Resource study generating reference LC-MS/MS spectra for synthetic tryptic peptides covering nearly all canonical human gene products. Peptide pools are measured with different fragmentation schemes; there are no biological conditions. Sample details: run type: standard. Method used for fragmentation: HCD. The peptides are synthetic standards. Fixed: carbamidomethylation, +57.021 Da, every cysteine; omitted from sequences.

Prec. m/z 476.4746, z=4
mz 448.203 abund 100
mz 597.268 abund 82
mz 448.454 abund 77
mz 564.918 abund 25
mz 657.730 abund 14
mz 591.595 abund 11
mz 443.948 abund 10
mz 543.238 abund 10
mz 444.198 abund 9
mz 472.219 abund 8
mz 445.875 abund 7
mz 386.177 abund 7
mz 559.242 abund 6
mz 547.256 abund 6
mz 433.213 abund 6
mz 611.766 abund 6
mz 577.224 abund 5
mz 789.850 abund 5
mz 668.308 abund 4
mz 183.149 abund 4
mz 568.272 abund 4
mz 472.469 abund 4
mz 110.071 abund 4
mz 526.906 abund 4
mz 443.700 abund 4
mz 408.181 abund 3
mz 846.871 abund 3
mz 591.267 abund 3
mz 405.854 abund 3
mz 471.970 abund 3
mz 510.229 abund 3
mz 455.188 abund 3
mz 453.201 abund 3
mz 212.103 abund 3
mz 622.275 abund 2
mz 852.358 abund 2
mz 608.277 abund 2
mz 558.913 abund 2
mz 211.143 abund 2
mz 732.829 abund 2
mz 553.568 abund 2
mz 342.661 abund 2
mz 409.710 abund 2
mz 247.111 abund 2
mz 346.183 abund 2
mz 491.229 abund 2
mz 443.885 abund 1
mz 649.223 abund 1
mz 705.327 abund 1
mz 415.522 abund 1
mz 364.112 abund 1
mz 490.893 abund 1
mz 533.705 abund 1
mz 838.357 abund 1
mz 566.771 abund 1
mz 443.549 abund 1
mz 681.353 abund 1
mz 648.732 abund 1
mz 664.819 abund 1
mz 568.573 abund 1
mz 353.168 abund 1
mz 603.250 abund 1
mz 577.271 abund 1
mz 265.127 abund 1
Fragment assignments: 346.183 y3, 433.213 y4, 547.256 y5, 342.661 y6^2+, 386.177 y7^2+, 543.238 y10^2+, 611.766 y11^2+, 408.181 y11^3+, 668.308 y12^2+, 445.875 y12^3+, 732.829 y13^2+, 789.850 y14^2+, 526.906 y14^3+, 846.871 y15^2+, 564.918 y15^3+, 597.268 y16^3+, 448.203 y16^4+, 211.143 b2, 568.272 b5, 681.353 b6, 409.710 b7^2+, 566.771 b10^2+, 490.893 b13^3+, 265.127 y5-18^2+, 603.250 y11-17^2+, 838.357 y15-17^2+, 183.149 a2, 471.970 precursor-18^4+, 472.219 precursor-17^4+, 212.103 int PN, 455.188 int PNNE, 705.327 int PNNELH, 110.071 H immonium, 448.454 y16^4+ 13C, 472.469 precursor-17^4+ 13C, 491.229 b13^3+ 13C
ID: LPNNELHGQESHNSGNR
ID confidence: very strong
Molecular formula: C76H119N29O29
Error: -1.9 ppm
Share of listed intensity explained: 80%
Backbone bonds with an ion: 12 of 16
Order taken from the database: G8-E10, G15-R17